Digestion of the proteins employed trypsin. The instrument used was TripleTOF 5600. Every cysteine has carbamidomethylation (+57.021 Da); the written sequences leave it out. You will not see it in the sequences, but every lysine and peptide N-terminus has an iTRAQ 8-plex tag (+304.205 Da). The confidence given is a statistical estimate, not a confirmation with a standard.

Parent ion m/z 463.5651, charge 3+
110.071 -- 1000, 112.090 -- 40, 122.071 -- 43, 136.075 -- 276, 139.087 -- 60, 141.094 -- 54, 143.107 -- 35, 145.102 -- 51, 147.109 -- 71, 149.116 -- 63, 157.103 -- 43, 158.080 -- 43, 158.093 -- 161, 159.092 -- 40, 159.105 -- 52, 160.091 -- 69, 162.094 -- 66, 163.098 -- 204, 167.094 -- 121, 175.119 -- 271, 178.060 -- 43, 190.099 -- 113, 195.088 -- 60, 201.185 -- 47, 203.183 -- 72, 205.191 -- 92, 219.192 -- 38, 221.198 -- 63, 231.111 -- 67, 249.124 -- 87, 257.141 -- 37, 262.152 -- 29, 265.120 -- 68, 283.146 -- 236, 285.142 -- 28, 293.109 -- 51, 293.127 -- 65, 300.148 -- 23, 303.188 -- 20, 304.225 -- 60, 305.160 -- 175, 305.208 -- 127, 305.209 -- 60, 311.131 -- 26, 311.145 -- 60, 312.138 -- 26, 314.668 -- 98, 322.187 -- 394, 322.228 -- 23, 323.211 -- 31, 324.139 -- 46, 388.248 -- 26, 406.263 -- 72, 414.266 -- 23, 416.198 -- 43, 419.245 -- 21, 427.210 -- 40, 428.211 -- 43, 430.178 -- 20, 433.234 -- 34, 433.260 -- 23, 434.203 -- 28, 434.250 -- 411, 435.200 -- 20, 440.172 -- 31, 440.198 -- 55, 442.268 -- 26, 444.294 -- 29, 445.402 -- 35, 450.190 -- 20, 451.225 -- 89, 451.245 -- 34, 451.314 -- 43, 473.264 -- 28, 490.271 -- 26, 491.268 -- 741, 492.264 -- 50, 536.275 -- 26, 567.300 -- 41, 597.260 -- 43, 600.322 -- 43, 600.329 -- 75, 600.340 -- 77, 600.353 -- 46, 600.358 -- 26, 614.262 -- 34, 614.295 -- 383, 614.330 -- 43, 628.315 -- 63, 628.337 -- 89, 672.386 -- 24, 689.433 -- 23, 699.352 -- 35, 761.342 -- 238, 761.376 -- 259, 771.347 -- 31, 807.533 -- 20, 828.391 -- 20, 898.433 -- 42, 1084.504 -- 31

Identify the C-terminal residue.
R, arginine.

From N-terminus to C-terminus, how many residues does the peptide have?
Its length is 8 residues.

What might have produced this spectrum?
EGHFYEFR
Match confidence: firm, 99%

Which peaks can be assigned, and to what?
110.071  Imm-H
136.075  Imm-Y
158.093  y1-NH3
167.094  GH-CO internal
175.119  y1
195.088  GH internal
305.160  y2-NH3
314.668  b3++
322.187  y2
406.263  a1
434.203  y3-NH3
434.250  b1
451.225  y3
473.264  b2-H2O
491.268  b2
597.260  y4-NH3
600.340  a3
614.295  y4
628.337  b3
761.376  y5
898.433  y6

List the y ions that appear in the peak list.
y1, y2, y3, y4, y5 and y6.